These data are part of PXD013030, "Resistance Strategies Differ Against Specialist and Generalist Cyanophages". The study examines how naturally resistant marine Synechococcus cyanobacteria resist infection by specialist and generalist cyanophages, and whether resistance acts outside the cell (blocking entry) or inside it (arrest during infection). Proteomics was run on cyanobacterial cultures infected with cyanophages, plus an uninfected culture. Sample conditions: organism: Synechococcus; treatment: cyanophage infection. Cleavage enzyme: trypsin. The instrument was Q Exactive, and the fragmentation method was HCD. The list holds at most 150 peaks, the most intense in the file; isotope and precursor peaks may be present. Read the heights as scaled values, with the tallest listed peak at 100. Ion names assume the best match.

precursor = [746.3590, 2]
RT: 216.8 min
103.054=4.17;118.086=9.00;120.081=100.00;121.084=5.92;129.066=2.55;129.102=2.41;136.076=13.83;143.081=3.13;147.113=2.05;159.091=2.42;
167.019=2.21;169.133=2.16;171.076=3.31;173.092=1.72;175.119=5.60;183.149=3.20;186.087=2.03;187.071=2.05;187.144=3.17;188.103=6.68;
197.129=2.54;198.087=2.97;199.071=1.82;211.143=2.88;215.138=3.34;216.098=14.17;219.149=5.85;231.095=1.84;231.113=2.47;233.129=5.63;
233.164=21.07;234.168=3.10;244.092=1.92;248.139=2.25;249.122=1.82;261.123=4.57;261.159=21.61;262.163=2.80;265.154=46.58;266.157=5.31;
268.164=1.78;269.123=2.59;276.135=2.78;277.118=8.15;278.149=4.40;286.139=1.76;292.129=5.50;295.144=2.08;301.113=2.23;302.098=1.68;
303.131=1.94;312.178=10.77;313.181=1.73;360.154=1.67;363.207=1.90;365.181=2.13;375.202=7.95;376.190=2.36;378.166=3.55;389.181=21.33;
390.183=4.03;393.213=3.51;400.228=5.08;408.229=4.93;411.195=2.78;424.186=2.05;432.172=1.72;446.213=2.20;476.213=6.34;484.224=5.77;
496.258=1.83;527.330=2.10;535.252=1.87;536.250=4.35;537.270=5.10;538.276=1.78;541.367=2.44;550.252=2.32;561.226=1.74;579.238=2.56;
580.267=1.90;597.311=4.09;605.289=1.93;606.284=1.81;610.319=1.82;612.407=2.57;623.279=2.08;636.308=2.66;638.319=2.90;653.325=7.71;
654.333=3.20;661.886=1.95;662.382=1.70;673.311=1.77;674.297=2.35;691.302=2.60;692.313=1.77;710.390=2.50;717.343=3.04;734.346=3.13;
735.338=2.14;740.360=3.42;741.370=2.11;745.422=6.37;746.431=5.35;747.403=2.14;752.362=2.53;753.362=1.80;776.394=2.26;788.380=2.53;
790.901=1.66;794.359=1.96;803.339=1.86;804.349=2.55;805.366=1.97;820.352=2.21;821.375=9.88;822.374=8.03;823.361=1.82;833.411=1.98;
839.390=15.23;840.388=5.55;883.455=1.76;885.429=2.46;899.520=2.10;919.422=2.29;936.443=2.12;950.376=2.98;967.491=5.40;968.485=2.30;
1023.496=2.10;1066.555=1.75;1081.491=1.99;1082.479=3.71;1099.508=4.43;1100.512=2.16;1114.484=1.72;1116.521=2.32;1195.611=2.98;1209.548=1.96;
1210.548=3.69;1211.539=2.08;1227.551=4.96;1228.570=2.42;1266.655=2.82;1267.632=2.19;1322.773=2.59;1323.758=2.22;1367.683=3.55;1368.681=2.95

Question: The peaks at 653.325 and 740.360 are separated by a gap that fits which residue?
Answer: A residue mass of 87.032, that of serine (S), matches the observed gap of 87.035.

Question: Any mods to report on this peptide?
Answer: Modifications to report: none.

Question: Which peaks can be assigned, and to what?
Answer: 118.086 y1 +V; 265.154 y2 +F; 393.213 y3 +Q; 653.325 y5 +PY; 740.360 y6 +S; 261.159 b2 +LF; 408.229 b3 +F; 537.270 b4 +E; 638.319 b5 +T; 752.362 b6 +N; 839.390 b7 +S; 936.443 b8 +P; 1099.508 b9 +Y; 1227.551 b10 +Q; 375.202 y3-H2O; 376.190 y3-NH3; 636.308 y5-NH3; 734.346 b6-H2O; 735.338 b6-NH3; 821.375 b7-H2O; 919.422 b8-NH3; 1081.491 b9-H2O; 1082.479 b9-NH3; 1209.548 b10-H2O; 1210.548 b10-NH3; 233.164 a2; 610.319 a5; 188.103 int. TN-CO; 198.087 int. TN-H2O; 216.098 int. TN; 231.095 int. ET; 233.129 int. PY-CO; 248.139 int. QF-CO; 249.122 int. FE-CO; 261.123 int. PY; 276.135 int. QF; 277.118 int. FE; 292.129 int. YQ; 295.144 int. FF; 303.131 int. TNS; 360.154 int. FET-H2O; 378.166 int. FET; 389.181 int. PYQ; 424.186 int. FFE; 432.172 int. ETNS; 476.213 int. SPYQ; 536.250 int. PYQF; 120.081 F immonium; 136.076 Y immonium; 121.084 F immonium M+1; 234.168 a2 M+1; 262.163 b2 M+1; 266.157 y2 M+1; 390.183 int. PYQ M+1; 538.276 b4 M+1; 654.333 y5 M+1; 741.370 y6 M+1; 753.362 b6 M+1; 822.374 b7-H2O M+1; 840.388 b7 M+1; 1100.512 b9 M+1

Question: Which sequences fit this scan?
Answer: LFFETNSPYQFV
Estimated confidence: very strong, 99%

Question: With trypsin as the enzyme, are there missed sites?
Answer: Missed cleavages: none.

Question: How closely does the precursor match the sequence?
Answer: m/z (calc) = 746.3614; error = -3.2 ppm.